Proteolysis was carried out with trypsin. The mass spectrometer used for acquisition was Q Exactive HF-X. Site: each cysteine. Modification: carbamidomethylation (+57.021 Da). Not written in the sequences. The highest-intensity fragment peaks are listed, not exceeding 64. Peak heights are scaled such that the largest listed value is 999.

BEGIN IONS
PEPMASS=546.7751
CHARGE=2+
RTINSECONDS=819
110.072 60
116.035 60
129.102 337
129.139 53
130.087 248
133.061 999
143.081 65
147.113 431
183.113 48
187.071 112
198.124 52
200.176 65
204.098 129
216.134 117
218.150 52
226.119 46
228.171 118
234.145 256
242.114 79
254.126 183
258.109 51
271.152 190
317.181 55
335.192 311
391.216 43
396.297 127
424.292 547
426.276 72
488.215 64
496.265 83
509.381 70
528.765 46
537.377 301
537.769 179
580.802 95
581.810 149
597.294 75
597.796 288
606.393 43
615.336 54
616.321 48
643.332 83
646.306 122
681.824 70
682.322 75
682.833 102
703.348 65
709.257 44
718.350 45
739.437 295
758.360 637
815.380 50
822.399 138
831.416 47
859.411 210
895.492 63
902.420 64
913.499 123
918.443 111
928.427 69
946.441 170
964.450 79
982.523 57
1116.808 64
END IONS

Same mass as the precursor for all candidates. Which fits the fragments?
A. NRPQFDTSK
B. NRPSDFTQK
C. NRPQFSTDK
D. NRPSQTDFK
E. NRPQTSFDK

Best fit: A

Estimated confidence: 99%
Matched peaks:
| m/z | ion |
|---|---|
| 129.102 | y1-H2O |
| 130.087 | y1-NH3 |
| 147.113 | y1 |
| 216.134 | y2-H2O |
| 234.145 | y2 |
| 254.126 | b2-NH3 |
| 271.152 | b2 |
| 317.181 | y3-H2O |
| 335.192 | y3 |
| 488.215 | PQFD internal |
| 496.265 | b4 |
| 537.769 | precursor-H2O 2+ |
| 597.294 | y5 |
| 615.336 | a5 |
| 643.332 | b5 |
| 758.360 | b6 |
| 822.399 | y7 |
| 831.416 | a7 |
| 859.411 | b7 |
| 918.443 | a8 |
| 928.427 | b8-H2O |
| 946.441 | b8 |